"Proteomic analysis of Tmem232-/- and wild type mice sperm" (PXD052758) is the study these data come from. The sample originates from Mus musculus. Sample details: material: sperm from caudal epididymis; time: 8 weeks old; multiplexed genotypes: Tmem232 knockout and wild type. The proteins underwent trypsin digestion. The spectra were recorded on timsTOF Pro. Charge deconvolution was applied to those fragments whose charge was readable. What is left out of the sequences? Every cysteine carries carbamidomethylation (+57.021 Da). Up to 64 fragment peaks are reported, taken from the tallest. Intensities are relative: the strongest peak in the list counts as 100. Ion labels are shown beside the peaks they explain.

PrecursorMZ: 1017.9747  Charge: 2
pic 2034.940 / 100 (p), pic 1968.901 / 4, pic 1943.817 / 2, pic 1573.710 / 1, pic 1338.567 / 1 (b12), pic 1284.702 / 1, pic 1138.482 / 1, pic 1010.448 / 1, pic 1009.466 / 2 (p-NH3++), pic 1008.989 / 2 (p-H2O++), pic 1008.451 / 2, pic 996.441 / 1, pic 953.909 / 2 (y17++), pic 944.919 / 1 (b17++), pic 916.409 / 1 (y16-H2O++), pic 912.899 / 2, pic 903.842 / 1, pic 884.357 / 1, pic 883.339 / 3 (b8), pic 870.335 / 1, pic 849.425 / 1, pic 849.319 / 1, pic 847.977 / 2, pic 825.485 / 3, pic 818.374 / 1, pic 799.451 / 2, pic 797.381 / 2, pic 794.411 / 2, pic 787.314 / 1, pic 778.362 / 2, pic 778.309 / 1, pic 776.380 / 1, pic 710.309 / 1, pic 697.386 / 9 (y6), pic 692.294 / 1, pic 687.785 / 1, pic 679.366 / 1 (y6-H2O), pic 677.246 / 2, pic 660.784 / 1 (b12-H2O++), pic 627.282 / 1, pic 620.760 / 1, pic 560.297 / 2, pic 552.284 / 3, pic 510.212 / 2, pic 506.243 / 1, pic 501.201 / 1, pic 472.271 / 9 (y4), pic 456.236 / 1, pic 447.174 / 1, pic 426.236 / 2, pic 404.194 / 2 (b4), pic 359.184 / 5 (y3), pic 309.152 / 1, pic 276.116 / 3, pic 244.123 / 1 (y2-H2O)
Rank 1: KGSMTMSCPWATPQLPDK
Est. probability: 90%
Monoisotopic mass: 2033.9373 Da
Bonds covered: 7 of 17
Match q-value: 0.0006
Species: Mus musculus